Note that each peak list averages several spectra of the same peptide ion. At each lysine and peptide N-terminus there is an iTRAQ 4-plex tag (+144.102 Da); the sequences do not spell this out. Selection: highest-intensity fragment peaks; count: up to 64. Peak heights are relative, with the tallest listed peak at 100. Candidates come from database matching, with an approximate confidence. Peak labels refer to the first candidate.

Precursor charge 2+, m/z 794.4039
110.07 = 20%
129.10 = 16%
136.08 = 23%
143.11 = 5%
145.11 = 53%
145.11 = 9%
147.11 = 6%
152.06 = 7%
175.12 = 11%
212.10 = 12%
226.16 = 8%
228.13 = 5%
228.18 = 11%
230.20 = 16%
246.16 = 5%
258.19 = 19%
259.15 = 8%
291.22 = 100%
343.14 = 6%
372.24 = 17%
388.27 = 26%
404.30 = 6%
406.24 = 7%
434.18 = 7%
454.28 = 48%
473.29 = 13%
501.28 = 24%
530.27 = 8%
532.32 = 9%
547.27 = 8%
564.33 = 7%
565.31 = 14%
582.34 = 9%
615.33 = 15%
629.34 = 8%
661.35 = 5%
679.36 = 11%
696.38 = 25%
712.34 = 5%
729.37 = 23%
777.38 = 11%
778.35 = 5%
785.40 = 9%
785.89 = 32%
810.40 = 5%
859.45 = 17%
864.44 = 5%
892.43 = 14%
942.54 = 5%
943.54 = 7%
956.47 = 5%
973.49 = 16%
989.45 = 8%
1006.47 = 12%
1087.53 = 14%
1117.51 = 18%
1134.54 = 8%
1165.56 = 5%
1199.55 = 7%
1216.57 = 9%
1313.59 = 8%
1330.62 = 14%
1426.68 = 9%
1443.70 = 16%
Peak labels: 291.22 -> y(1) +K; 454.28 -> y(2) +Y; 582.34 -> y(3) +Q; 696.38 -> y(4) +N; 859.45 -> y(5) +Y; 973.49 -> y(6) +N; 1087.53 -> y(7) +N; 1216.57 -> y(8) +E; 1330.62 -> y(9) +N; 258.19 -> b(1) +L; 372.24 -> b(2) +N; 501.28 -> b(3) +E; 615.33 -> b(4) +N; 729.37 -> b(5) +N; 892.43 -> b(6) +Y; 1006.47 -> b(7) +N; 1134.54 -> b(8) +Q; 564.33 -> y(3)-H2O; 565.31 -> y(3)-NH3; 679.36 -> y(4)-NH3; 956.47 -> y(6)-NH3; 1199.55 -> y(8)-NH3; 1313.59 -> y(9)-NH3; 712.34 -> b(5)-NH3; 989.45 -> b(7)-NH3; 1117.51 -> b(8)-NH3; 230.20 -> a(1); 473.29 -> a(3); 864.44 -> a(6); 785.40 -> prec-H2O^2+; 785.89 -> prec-NH3^2+; 136.08 -> Imm-Y; 145.11 -> tag ion
Candidate: LNENNYNQYK (99%)
Elemental formula: C64[13C]6H106N18[15N]2O22; Bond coverage: 9 of 9

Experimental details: In terms of species, the sample is from Plasmodium falciparum. Ions fragmented via HCD.